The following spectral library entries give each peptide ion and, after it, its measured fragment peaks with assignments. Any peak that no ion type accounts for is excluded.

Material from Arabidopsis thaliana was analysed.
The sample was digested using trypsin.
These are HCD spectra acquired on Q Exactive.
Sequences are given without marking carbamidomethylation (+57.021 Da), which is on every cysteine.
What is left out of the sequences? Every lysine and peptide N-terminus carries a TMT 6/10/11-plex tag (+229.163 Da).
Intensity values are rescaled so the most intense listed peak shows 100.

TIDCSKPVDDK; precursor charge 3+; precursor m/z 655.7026
- 230.170 (100) = tag ion,
- 331.218 (22) = b1,
- 376.275 (64) = y1,
- 444.300 (9) = b2,
- 491.303 (44) = y2,
- 559.329 (57) = b3,
- 582.329 (32) = b6 2+,
- 606.330 (24) = y3,
- 649.699 (19) = precursor-H2O 3+,
- 680.388 (13) = b8 2+,
- 703.889 (52) = y8 2+,
- 737.901 (36) = b9 2+,
- 761.404 (18) = y9 2+,
- 795.414 (39) = b10 2+,
- 802.451 (73) = y5,
- 817.941 (17) = y10 2+
Certainty: 99%